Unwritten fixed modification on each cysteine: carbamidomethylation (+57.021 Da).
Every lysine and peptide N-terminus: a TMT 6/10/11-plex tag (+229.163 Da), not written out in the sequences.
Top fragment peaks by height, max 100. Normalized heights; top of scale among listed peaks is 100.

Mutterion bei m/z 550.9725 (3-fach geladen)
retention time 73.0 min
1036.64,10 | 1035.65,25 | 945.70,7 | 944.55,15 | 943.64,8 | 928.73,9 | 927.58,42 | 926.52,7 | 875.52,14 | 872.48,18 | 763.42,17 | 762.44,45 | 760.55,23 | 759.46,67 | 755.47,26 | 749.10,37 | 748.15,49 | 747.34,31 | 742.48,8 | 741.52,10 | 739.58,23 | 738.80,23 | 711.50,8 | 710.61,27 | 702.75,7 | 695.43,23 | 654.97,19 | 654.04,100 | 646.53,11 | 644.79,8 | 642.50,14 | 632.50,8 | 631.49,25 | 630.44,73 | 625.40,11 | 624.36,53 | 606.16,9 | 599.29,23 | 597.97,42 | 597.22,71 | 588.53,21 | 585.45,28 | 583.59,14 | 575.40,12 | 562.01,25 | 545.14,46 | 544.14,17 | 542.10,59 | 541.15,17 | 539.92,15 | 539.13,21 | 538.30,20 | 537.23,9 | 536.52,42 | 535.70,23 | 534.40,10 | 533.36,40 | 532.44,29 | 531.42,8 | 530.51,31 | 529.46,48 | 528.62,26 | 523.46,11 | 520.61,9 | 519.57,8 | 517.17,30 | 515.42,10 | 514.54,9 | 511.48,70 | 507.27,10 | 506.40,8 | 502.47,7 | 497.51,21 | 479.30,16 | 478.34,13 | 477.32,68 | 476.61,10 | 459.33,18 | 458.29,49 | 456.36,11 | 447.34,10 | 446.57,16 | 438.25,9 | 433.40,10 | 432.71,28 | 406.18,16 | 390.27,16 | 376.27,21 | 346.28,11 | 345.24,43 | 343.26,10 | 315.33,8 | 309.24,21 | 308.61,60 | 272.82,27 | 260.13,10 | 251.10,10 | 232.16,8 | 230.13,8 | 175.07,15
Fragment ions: 175.07: y1, 232.16: y2, 458.29: y4, 529.46: y5, 630.44: y6, 759.46: y7, 872.48: y8, 1035.65: y9, 308.61: b3++, 390.27: b4++, 511.48: b6++, 562.01: b7++, 597.22: b8++, 710.61: b10++, 599.29: b3-NH3, 762.44: b4-NH3, 875.52: b5-NH3, 502.47: b6-H2O++, 345.24: y3 or b1, 654.04: y11++ or b9++, 545.14: parent-H2O+++, 459.33: y4 iso1, 631.49: y6 iso1, 760.55: y7 iso1, 763.42: b4-NH3 iso1, 1036.64: y9 iso1
Likeliest peptide: DRDYIETAILGR (secure, 99%)
Molecular formula: C69[13C]4H120N19[15N]O23
Precursor error: +1.0 ppm
Share of listed intensity explained: 40%
Measured neutral mass: 1649.896 Da

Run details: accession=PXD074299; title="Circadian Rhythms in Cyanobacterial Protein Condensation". Derived from Synechococcus elongatus PCC 7942 = FACHB-805. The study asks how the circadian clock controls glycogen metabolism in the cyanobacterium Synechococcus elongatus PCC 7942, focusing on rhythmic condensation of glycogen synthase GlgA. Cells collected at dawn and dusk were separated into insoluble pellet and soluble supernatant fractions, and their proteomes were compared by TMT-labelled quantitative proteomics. Recorded for this sample: strain: PCC 7942; time: dawn; extract: insoluble pellet fraction. Proteins were cut into peptides with trypsin. Precursors were fragmented using CID; instrument: Orbitrap Fusion Lumos. Expect fragment mass errors of up to 0.5 m/z.